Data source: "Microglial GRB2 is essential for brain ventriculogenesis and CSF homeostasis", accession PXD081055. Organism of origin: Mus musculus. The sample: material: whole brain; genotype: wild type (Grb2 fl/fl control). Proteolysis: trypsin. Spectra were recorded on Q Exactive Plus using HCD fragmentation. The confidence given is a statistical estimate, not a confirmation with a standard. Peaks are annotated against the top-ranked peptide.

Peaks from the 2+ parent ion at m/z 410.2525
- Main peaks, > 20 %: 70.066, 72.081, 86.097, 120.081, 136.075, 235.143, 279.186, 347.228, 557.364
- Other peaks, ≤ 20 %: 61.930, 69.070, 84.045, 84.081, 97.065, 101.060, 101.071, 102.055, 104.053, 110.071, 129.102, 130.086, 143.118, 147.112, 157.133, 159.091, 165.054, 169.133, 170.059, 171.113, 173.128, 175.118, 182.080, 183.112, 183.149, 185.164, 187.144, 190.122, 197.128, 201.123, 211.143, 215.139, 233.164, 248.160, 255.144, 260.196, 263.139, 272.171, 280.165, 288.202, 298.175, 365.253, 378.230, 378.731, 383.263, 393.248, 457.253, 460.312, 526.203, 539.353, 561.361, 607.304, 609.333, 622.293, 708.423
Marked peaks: 147.11: y1 +K, 260.20: y2 +L, 347.23: y3 +S, 460.31: y4 +L, 557.36: y5 +P, 279.19: y5++, 263.14: b2 +YV, 129.10: y1-H2O, 130.09: y1-NH3, 539.35: y5-H2O, 235.14: a2, 169.13: internal-VP-CO, 173.13: internal-LS-CO, 183.11: internal-LS-H2O, 183.15: internal-PL-CO, 197.13: internal-VP, 201.12: internal-LS, 211.14: internal-PL, 280.17: internal-PLS-H2O, 298.18: internal-PLS, 70.07: imm(P), 72.08: imm(V), 84.08: imm(K-NH3), 86.10: imm(L/I), 136.08: imm(Y)
Peptide: YVPLSLK (confident, 98%)
Molecular formula: C40H66N8O10
Intensity explained: 73%
Backbone bonds with an ion: 5 of 6
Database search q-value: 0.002
Protein: Cytosolic acyl coenzyme A thioester hydrolase (Acot7, Q91V12)
Location: 163-169
Peptide ends: one end was not made by the enzyme
Residues the ladder does not order: Y1-V2